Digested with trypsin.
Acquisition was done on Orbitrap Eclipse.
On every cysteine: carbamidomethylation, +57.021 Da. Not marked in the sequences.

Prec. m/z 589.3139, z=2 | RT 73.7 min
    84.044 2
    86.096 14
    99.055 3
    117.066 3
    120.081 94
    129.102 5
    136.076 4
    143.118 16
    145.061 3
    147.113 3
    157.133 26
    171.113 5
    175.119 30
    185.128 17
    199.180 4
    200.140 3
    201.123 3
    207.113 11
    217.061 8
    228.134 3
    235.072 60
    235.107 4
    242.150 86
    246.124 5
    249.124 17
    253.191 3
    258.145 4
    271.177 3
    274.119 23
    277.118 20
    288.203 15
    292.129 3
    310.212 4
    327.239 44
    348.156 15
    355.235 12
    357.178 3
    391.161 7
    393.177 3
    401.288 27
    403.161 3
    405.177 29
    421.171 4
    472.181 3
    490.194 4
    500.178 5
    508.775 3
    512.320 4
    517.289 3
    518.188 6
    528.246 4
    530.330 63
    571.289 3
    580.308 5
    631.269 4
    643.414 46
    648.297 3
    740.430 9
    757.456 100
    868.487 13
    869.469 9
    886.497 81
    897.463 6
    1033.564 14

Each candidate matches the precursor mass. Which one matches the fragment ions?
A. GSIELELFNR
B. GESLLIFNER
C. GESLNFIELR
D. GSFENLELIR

D - GSFENLELIR. Matched b and y ions by option: 5 for A, 1 for B, 4 for C and 13 for D.

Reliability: confident, 99%
Fragment matches: {"84.044": "Imm-E-H2O", "86.096": "Imm-L/I", "117.066": "a2", "120.081": "Imm-F", "145.061": "b2", "175.119": "y1", "200.140": "internal NL-CO", "207.113": "internal SF-CO", "228.134": "internal NL", "235.107": "internal SF", "249.124": "internal FE-CO", "271.177": "y2-NH3", "274.119": "b3-H2O", "277.118": "internal FE", "288.203": "y2", "292.129": "b3", "357.178": "internal ENL", "391.161": "internal FEN", "393.177": "a4", "401.288": "y3", "403.161": "b4-H2O", "421.171": "b4", "508.775": "y8-NH3(2+)", "512.320": "y4-H2O", "517.289": "y8(2+)", "518.188": "b5-NH3", "530.330": "y4", "580.308": "precursor-H2O(2+)", "631.269": "b6-NH3", "643.414": "y5", "648.297": "b6", "740.430": "y6-NH3", "757.456": "y6", "868.487": "y7-H2O", "869.469": "y7-NH3", "886.497": "y7", "1033.564": "y8"}